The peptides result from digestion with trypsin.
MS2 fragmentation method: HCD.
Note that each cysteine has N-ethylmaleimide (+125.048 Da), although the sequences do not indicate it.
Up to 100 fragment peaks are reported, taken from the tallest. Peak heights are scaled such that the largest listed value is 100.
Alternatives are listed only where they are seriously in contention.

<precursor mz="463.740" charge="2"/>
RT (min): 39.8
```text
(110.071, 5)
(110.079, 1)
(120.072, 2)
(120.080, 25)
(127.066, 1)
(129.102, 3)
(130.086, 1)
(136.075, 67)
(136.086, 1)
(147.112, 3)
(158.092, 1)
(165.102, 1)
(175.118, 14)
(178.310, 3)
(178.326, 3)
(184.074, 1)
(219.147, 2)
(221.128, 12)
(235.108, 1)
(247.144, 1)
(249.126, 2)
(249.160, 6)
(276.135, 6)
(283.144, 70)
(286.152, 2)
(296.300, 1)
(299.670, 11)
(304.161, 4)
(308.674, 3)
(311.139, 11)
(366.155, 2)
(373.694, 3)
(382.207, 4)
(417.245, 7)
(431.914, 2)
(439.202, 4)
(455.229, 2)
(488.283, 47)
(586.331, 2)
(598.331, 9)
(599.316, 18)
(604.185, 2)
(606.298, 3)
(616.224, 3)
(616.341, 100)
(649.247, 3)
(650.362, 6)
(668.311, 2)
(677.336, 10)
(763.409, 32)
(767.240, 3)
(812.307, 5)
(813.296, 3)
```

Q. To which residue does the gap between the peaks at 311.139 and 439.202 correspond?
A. The spacing of 128.063 matches glutamine (Q), whose residue mass is 128.059.

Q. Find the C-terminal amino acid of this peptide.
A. Arginine [R].

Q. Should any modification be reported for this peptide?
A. No reportable modification.

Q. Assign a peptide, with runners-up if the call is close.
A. YFQALER [secure]

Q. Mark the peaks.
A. 120.080 immonium F, 136.075 immonium Y, 158.092 y1-NH3, 175.118 y1, 276.135 int. FQ, 283.144 a2, 286.152 y2-H2O, 299.670 y5-H2O 2+, 304.161 y2, 308.674 y5 2+, 311.139 b2, 373.694 y6-NH3 2+, 382.207 y6 2+, 417.245 y3, 439.202 b3, 455.229 precursor-NH3 2+, 488.283 y4, 598.331 y5-H2O, 599.316 y5-NH3, 606.298 b5-NH3, 616.341 y5, 763.409 y6